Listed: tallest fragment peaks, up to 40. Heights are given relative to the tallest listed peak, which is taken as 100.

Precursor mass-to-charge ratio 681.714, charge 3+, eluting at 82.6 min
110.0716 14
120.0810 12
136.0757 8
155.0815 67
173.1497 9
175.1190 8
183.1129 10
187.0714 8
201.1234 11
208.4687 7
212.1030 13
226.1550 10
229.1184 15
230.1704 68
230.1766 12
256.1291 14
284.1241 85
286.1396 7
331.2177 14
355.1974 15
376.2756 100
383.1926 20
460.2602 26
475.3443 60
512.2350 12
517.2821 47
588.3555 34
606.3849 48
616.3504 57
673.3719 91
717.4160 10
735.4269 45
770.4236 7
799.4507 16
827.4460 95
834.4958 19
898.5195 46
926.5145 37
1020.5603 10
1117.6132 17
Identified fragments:
376.2756	y1
475.3443	y2
606.3849	y3
735.4269	y4
834.4958	y5
1020.5603	y7
1117.6132	y8
331.2177	b1
460.2602	b2
517.2821	b3
616.3504	b4
673.3719	b5
770.4236	b6
827.4460	b7
926.5145	b8
717.4160	y4-H2O
588.3555	a4
799.4507	a7
898.5195	a8
155.0815	int. GP
187.0714	int. EG
201.1234	int. EV-CO
212.1030	int. GPG
229.1184	int. EV
284.1241	int. PGE
286.1396	int. EGV
383.1926	int. VPGE
512.2350	int. PGEVE
230.1704	whole tag
Hits: {"[TMT6plex]-TEGVGPGVPGEVEMVK[TMT6plex]": 0.99}
Chemical formula: C84[13C]8H153N19[15N]2O28S
Explained intensity: 90%
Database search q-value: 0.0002
Protein: Mitogen-activated protein kinase 3 (MAPK3, P27361)
Location: 17-32
Stretches of unproven order: G10-E11

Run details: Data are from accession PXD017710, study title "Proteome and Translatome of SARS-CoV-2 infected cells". The sample material stems from Homo sapiens. Recorded for this sample: run type: fraction series; material: cells; fraction: 3. Cleavage enzyme: trypsin. The spectra come from Q Exactive HF, and fragmentation was by HCD.